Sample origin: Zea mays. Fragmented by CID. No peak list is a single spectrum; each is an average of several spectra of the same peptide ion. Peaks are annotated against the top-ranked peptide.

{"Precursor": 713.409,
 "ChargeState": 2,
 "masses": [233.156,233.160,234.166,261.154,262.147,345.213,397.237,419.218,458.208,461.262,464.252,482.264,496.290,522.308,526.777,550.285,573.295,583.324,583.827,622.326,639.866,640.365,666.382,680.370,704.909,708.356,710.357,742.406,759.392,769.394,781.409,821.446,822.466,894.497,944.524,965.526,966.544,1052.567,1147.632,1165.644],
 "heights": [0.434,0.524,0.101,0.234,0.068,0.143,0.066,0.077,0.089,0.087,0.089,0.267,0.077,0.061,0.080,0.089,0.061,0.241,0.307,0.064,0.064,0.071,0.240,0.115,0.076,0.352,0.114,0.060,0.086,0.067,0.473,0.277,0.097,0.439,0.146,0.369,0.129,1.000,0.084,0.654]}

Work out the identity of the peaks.
345.213 (y3), 482.264 (y4), 666.382 (y6), 781.409 (y7), 894.497 (y8), 965.526 (y9), 1052.567 (y10), 526.777 (y10 2+), 1165.644 (y11), 583.324 (y11 2+), 639.866 (y12 2+), 261.154 (b2), 461.262 (b4), 944.524 (b9), 640.365 (b12 2+), 464.252 (y4-H2O), 1147.632 (y11-H2O), 742.406 (b7-H2O), 233.160 (a2), 704.909 (p-NH3 2+), 234.166 (a2 M+1), 583.827 (y11 2+ M+1), 966.544 (y9 M+1)

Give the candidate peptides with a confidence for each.
FIISALDALHPTK
Est. probability: 0.99

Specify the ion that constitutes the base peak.
The ion y10 gives the peak at m/z 1052.567; it corresponds to the last 10 residues (SALDALHPTK), charge 1+.

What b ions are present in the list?
b2, b4, b9 and b12.